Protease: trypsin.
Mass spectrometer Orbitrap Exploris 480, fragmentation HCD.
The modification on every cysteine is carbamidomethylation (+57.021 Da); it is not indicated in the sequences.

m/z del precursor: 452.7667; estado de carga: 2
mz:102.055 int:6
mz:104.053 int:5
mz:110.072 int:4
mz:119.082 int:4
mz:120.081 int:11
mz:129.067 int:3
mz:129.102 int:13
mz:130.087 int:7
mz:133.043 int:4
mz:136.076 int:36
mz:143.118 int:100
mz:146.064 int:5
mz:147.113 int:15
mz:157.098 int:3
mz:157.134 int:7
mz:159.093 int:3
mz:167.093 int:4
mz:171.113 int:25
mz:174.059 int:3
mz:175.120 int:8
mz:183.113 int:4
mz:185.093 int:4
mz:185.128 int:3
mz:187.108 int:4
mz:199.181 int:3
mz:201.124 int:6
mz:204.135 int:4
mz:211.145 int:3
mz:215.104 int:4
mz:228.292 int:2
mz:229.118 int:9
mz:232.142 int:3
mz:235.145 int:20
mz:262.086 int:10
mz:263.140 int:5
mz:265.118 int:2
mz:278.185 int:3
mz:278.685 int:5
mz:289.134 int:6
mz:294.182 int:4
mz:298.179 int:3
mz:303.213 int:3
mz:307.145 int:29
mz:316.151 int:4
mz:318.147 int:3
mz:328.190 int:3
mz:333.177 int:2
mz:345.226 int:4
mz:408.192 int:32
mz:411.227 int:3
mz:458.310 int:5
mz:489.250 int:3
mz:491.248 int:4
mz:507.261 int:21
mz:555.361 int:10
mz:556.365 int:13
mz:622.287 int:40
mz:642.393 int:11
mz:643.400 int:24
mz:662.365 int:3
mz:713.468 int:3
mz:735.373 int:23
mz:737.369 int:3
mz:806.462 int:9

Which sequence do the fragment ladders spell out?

Given a precursor m/z of 452.7667 and a charge of 2+, the neutral mass equals 903.519 Da.

The y series goes from the C-terminus, and its starting value is water plus a proton (19.018):
y1 175.120: +156.102 = R
y2 232.142: +57.022 = G
y3 345.226: +113.084 = L/I
y4 458.310: +113.084 = L/I
y5 555.361: +97.051 = P
y6 642.393: +87.032 = S
Gap from the last y ion to MH+: 262.13 = a mass that would fit V + Y

The steps fix [262.13]SPLLGR, where a mass stands for residues that they leave open. I and L are not distinguished.

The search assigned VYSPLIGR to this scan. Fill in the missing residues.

Gap 262.13 -> VY (262.132)
Whole peptide: calculated 903.518 Da, measured 903.519.

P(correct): 99%
Peaks accounted for: y1 at 175.120; y2 at 232.142; y3 at 345.226; y4 at 458.310; y5 at 555.361; y5++ at 278.185; y6 at 642.393; b2 at 263.140; a2 at 235.145; imm Y at 136.076